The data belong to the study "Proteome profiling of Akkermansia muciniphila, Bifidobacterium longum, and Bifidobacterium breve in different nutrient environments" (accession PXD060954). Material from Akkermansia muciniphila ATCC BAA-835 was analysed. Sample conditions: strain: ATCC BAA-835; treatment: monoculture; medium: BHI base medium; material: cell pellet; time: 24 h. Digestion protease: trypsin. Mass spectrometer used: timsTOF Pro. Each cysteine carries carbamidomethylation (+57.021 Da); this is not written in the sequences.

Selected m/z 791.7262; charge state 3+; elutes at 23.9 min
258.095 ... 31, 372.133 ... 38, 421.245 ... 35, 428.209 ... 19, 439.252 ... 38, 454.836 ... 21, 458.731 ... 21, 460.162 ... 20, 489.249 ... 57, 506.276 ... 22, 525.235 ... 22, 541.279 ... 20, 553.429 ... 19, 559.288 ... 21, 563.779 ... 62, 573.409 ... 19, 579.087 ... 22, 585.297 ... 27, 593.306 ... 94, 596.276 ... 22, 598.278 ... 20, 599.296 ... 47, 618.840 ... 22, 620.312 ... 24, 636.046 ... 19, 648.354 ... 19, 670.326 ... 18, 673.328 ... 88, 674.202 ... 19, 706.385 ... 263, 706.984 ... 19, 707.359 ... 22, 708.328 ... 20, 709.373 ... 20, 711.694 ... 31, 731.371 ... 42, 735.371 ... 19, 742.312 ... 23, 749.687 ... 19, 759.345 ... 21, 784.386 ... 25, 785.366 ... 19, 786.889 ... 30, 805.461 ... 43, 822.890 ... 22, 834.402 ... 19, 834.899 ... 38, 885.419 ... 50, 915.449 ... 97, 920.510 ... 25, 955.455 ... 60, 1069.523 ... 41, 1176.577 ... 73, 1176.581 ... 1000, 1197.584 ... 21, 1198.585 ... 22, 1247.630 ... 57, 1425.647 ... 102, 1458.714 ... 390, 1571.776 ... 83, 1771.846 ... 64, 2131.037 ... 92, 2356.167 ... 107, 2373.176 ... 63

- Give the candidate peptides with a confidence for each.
  ELPVYQANPGGAPCNVLSMLSR
Match confidence: very high

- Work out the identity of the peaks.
  m/z 372.133: internal-PCN
m/z 421.245: b(4)-H2O
m/z 439.252: b(4)
m/z 489.249: y(4)-NH3
m/z 506.276: y(4)
m/z 559.288: internal-PVYQA
m/z 593.306: y(5)
m/z 673.328: internal-PVYQAN
m/z 706.385: y(6)
m/z 784.386: b(7)-NH3
m/z 786.889: y(15)++
m/z 805.461: y(7)
m/z 915.449: b(8)
m/z 1069.523: b(10)
m/z 1176.581: y(10)
m/z 1197.584: b(12)
m/z 1198.585: b(12) iso1
m/z 1247.630: y(11)
m/z 1458.714: y(14)
m/z 1771.846: y(17)
m/z 2131.037: y(20)

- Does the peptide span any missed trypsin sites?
  None present.

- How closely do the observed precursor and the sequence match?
  Calculation gives m/z 791.7278, hence an error of -2.1 ppm.

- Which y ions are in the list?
  y4, y5, y6, y7, y10, y11, y14, y15, y17 and y20.